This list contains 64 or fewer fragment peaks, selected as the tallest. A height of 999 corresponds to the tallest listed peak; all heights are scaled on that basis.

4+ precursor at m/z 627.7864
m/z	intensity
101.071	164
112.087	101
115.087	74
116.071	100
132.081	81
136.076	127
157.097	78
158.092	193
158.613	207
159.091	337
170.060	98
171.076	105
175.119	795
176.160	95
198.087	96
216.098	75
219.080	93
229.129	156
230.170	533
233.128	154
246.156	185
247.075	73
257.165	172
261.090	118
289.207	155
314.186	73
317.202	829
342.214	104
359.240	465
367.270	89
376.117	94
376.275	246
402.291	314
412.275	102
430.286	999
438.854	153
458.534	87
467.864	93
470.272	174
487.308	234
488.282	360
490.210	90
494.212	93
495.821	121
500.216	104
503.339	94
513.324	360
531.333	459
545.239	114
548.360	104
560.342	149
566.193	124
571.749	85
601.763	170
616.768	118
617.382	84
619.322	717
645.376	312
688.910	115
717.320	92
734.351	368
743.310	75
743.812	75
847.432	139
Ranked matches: no confident match

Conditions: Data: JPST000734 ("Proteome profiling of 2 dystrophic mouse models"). Species sampled: Mus musculus. Sample conditions: strain: C57BL/6 background; material: tibialis anterior muscle; health: mixed: healthy and Duchenne muscular dystrophy models; time: 16 weeks of age; multiplexed genotypes: wild type, mdx, mdx52 (3 mice each); fraction: IEF fraction 07. Protein cleavage by trypsin. Measured on Q Exactive (HCD).